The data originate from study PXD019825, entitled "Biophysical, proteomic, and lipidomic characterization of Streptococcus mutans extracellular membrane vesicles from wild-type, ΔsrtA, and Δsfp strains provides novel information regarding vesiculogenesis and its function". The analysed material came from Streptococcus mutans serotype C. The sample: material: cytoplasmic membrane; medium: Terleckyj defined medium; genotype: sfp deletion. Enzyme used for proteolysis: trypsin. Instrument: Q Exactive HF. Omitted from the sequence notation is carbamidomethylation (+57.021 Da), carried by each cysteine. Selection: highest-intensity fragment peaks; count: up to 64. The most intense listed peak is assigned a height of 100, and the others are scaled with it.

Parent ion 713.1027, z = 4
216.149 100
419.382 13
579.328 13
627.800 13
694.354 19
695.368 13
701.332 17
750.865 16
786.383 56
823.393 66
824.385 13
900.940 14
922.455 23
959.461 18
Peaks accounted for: 823.393 = y6, 786.383 = b14^2, 922.455 = y7, 694.354 = y5, 959.461 = b8, 701.332 = b12^2, 750.865 = b13^2, 627.800 = b11^2, 579.328 = y4
Leading candidate: VREMTLNDGHTFVALDQVEDEFKR [very likely, 90%]
Modifications: none
Calculated mass: 2848.3814 Da
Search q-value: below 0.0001